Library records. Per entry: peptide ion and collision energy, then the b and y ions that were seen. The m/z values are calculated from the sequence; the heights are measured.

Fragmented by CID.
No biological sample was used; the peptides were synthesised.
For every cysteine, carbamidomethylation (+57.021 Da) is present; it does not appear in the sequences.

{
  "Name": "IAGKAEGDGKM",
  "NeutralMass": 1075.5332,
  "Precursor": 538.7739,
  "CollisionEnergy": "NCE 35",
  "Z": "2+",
  "m_z": [185.128, 278.153, 335.175, 354.155, 370.245, 418.203, 441.282, 446.713, 450.202, 464.248, 482.232, 507.223, 570.325, 627.346, 636.266, 707.303, 742.373, 799.394, 835.398, 892.419, 927.489, 963.456],
  "abundance": [12, 3, 54, 2, 11, 8, 14, 87, 1, 68, 55, 51, 29, 5, 19, 46, 100, 25, 4, 27, 18, 6],
  "ion": ["b2+", "y2+", "y3+", "y7++", "b4+", "y8++", "b5+", "y9++", "y4+", "b10++", "y10++", "y5+", "b6+", "b7+", "y6+", "y7+", "b8+", "b9+", "y8+", "y9+", "b10+", "y10+"]
}

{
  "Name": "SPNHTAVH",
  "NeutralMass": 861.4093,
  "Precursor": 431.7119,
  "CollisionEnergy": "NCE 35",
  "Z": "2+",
  "m_z": [156.077, 185.092, 218.601, 255.145, 269.124, 282.648, 299.135, 326.182, 339.670, 354.177, 388.196, 427.230, 436.194, 537.242, 564.289, 608.279, 678.332, 707.347],
  "abundance": [90, 14, 1, 13, 1, 4, 2, 11, 94, 50, 53, 9, 4, 11, 40, 14, 23, 100],
  "ion": ["y1+", "b2+", "b4++", "y2+", "b5++", "y5++", "b3+", "y3+", "y6++", "b7++", "y7++", "y4+", "b4+", "b5+", "y5+", "b6+", "y6+", "b7+"]
}

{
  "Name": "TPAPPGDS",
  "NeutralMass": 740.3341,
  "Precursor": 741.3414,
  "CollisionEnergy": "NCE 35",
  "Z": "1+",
  "m_z": [270.145, 367.198, 375.151, 472.204, 521.272, 543.241, 636.299, 640.294],
  "abundance": [2, 12, 12, 100, 1, 24, 16, 2],
  "ion": ["b3+", "b4+", "y4+", "y5+", "b6+", "y6+", "b7+", "y7+"]
}

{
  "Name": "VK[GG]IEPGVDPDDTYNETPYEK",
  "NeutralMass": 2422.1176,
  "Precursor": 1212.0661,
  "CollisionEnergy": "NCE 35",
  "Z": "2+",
  "m_z": [342.214, 439.219, 455.298, 536.271, 584.340, 637.319, 681.393, 738.414, 766.362, 837.483, 880.405, 920.400, 952.510, 1041.463, 1043.468, 1074.492, 1139.013, 1144.516, 1162.532, 1164.589, 1259.543, 1279.616, 1374.570, 1380.664, 1471.622, 1543.728, 1586.649, 1657.770, 1685.718, 1742.739, 1786.813, 1839.792, 1887.861, 1968.834],
  "abundance": [1, 2, 11, 23, 41, 11, 1, 2, 6, 22, 7, 10, 55, 2, 5, 2, 5, 22, 2, 9, 15, 11, 3, 2, 100, 5, 30, 4, 2, 6, 9, 92, 19, 9],
  "ion": ["b2+", "y3+", "b3+", "y4+", "b4+", "y5+", "b5+", "b6+", "y6+", "b7+", "y7+", "y16++", "b8+", "y18++", "y8+", "b18++", "b19++", "y9+", "y19++", "b10+", "y10+", "b11+", "y11+", "b12+", "y12+", "b13+", "y13+", "b14+", "y14+", "y15+", "b15+", "y16+", "b16+", "y17+"]
}

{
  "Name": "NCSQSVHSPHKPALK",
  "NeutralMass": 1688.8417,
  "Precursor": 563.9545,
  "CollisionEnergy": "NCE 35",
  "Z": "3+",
  "m_z": [275.081, 347.224, 362.113, 395.750, 407.169, 428.287, 439.266, 450.685, 490.171, 499.211, 507.796, 556.382, 557.330, 600.846, 631.788, 664.875, 676.272, 680.315, 693.441, 708.391, 715.833, 772.375, 788.407, 790.493, 813.331, 877.525, 900.363],
  "abundance": [16, 2, 3, 3, 1, 6, 6, 1, 3, 10, 8, 3, 54, 18, 4, 20, 3, 1, 2, 100, 3, 27, 8, 5, 3, 1, 1],
  "ion": ["b2+", "y6++", "b3+", "y7++", "b7++", "y4+", "y8++", "b8++", "b4+", "b9++", "y9++", "y5+", "y10++", "y11++", "b11++", "y12++", "b6+", "b12++", "y6+", "y13++", "b13++", "b14++", "y14++", "y7+", "b7+", "y8+", "b8+"]
}